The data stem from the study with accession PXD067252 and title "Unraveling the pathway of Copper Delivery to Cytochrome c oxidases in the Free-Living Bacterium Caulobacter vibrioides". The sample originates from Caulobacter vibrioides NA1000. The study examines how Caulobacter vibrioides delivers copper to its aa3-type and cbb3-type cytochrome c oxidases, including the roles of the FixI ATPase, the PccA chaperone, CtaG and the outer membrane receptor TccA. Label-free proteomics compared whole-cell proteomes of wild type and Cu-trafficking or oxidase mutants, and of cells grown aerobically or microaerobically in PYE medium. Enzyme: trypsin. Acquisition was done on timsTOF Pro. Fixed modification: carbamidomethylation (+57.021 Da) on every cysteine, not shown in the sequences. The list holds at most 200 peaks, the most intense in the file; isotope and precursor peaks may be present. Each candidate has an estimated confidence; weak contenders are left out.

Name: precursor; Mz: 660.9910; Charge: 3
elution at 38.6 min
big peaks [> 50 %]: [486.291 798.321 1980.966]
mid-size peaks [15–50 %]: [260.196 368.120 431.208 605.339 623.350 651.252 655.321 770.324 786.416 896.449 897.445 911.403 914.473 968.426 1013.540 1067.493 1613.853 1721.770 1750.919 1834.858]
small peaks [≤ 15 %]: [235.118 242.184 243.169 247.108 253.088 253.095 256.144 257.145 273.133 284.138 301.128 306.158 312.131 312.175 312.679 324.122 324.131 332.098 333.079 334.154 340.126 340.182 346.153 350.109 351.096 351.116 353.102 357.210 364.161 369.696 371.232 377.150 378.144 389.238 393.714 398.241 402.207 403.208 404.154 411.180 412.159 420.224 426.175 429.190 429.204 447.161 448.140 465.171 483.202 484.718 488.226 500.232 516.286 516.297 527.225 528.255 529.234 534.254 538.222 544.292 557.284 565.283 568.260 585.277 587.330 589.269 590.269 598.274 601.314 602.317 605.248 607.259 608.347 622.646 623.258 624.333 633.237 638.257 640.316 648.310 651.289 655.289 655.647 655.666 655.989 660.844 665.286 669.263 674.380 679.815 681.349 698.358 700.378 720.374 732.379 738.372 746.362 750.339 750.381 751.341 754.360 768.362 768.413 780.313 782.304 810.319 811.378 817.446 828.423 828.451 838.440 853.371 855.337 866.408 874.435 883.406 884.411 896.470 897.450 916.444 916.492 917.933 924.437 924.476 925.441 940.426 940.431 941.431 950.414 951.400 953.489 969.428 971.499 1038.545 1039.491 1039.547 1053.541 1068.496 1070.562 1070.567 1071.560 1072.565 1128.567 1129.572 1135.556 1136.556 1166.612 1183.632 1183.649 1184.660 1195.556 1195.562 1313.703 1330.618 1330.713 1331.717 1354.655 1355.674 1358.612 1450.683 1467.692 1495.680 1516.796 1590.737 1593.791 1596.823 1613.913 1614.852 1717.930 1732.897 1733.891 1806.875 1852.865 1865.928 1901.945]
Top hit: DDHPWFIGVQYHPELK
Est. probability: 0.99
Modifications: none
Elemental formula: C94H129N23O25
Mass error: -0.9 ppm
Protein match: CTP synthase (pyrG, B8GW64)
Protein positions: 511-526
Neutral mass: 1979.951 Da
Fragment annotation: {"260.196": "y2", "389.238": "y3", "486.291": "y4", "623.350": "y5", "312.175": "y5^2+", "786.416": "y6", "393.714": "y6^2+", "914.473": "y7", "1013.540": "y8", "1070.562": "y9", "1183.649": "y10", "1330.713": "y11", "1516.796": "y12", "1613.853": "y13", "1750.919": "y14", "1865.928": "y15", "622.646": "y15^3+", "368.120": "b3", "465.171": "b4", "651.252": "b5", "798.321": "b6", "911.403": "b7", "968.426": "b8", "484.718": "b8^2+", "1067.493": "b9", "534.254": "b9^2+", "1195.556": "b10", "598.274": "b10^2+", "1358.612": "b11", "679.815": "b11^2+", "1495.680": "b12", "1721.770": "b14", "1834.858": "b15", "917.933": "b15^2+", "243.169": "y2-17", "371.232": "y3-18", "605.339": "y5-18", "768.413": "y6-18", "896.470": "y7-18", "1053.541": "y9-17", "1166.612": "y10-17", "1313.703": "y11-17", "750.381": "y12-17^2+", "1596.823": "y13-17", "1732.897": "y14-18", "924.476": "y15-18^2+", "350.109": "b3-18", "447.161": "b4-18", "633.237": "b5-18", "780.313": "b6-18", "950.414": "b8-18", "589.269": "b10-18^2+", "340.126": "a3", "623.258": "a5", "770.324": "a6", "883.406": "a7", "940.431": "a8", "1330.618": "a11", "655.321": "parent-17^3+", "1980.966": "parent", "235.118": "int. HP", "253.095": "int. DH", "256.144": "int. PW-28", "273.133": "int. YH-28", "284.138": "int. PW", "301.128": "int. YH", "306.158": "int. WF-28", "334.154": "int. WF", "346.153": "int. HPE-18", "364.161": "int. HPE", "398.241": "int. IGVQ", "429.190": "int. QYH", "431.208": "int. PWF", "527.225": "int. YHPE", "528.255": "int. VQYH", "544.292": "int. PWFI", "601.314": "int. PWFIG", "700.378": "int. PWFIGV", "312.679": "y5^2+ isotope", "351.116": "b3-18 isotope", "602.317": "int. PWFIG isotope", "884.411": "a7 isotope", "941.431": "a8 isotope", "969.428": "b8 isotope", "1068.496": "b9 isotope", "1071.560": "y9 isotope", "1072.565": "y9 2nd isotope", "1184.660": "y10 isotope", "1331.717": "y11 isotope", "1614.852": "y13 isotope", "1733.891": "y14-18 isotope"}